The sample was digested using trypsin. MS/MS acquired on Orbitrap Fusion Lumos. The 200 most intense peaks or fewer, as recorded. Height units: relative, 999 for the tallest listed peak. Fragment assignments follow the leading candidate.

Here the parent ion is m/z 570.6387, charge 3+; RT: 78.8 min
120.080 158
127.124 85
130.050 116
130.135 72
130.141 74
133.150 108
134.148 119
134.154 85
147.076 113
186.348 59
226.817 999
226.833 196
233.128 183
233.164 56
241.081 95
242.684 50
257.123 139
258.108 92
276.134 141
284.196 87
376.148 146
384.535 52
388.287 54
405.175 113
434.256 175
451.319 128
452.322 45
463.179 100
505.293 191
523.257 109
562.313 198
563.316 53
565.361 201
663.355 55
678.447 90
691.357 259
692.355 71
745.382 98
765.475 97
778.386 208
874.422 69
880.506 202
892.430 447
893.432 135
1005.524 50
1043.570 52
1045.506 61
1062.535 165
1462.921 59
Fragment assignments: 147.076 (y1); 434.256 (b1); 505.293 (b2); 562.313 (b3); 691.357 (b4); 778.386 (b5); 892.430 (b6); 1062.535 (b8); 257.123 (y2-H2O); 258.108 (y2-NH3); 405.175 (y3-NH3); 874.422 (b6-H2O); 1045.506 (b8-NH3); 276.134 (int FQ); 284.196 (int IGI); 120.080 (immonium F); 127.124 (tag reporter); 130.135 (tag reporter); 130.141 (tag reporter); 133.150 (tag reporter); 134.148 (tag reporter); 134.154 (tag reporter); 563.316 (b3 iso1); 692.355 (b4 iso1); 893.432 (b6 iso1)
Interpretation: [TMTpro]-EAGESNIGIIFQQ (99%)
Mods: a TMTpro tag on the N-terminus
Chemical formula: C69[13C]7H121N17[15N]2O25
Calculated mass: 1708.8957 Da
Precursor mass error: -0.8 ppm
Share of listed intensity explained: 51%
Bonds covered: 8 of 12
Observed mass: 1708.894 Da